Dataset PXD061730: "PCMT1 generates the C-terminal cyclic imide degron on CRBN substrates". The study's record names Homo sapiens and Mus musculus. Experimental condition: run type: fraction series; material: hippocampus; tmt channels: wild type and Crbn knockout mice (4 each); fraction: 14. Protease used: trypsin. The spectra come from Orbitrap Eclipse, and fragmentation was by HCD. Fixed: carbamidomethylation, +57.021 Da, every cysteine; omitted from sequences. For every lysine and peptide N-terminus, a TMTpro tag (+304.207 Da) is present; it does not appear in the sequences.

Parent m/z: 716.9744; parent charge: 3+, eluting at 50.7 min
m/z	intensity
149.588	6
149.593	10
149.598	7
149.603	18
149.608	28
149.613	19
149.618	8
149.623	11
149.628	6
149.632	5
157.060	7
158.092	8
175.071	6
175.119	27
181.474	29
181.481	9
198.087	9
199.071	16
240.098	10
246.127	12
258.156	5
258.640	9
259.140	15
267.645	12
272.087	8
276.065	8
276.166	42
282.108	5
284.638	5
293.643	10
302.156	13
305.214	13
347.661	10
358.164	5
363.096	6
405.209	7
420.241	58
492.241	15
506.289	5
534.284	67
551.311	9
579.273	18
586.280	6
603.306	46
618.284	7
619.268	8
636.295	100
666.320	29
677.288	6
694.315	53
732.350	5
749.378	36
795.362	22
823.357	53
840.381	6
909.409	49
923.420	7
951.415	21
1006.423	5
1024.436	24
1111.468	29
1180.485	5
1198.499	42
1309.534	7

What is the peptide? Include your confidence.
DNCEQSSDCLGSSETR 99%

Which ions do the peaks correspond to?
int(SS-H2O)	157.060
y1-NH3	158.092
int(SS)	175.071
y1	175.119
y2-H2O	258.156
y2-NH3	259.140
int(DC)	276.065
y2	276.166
intact tag	305.214
int(SDC)	363.096
y3	405.209
b1	420.241
y4	492.241
a2	506.289
b2	534.284
y5	579.273
y6-H2O	618.284
y6-NH3	619.268
y6	636.295
a3	666.320
b3-NH3	677.288
b3	694.315
y7-NH3	732.350
y7	749.378
a4	795.362
b4	823.357
y8	909.409
a5	923.420
b5	951.415
y9-H2O	1006.423
y9	1024.436
y10	1111.468
y11-H2O	1180.485
y11	1198.499
y12-NH3	1309.534

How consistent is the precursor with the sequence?
The expected m/z is 716.9746, making the error -0.3 ppm.

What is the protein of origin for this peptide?
Zinc finger FYVE domain-containing protein (Zfyve9, A2A8R0, Mus musculus), residues 348 to 363.

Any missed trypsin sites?
It has none.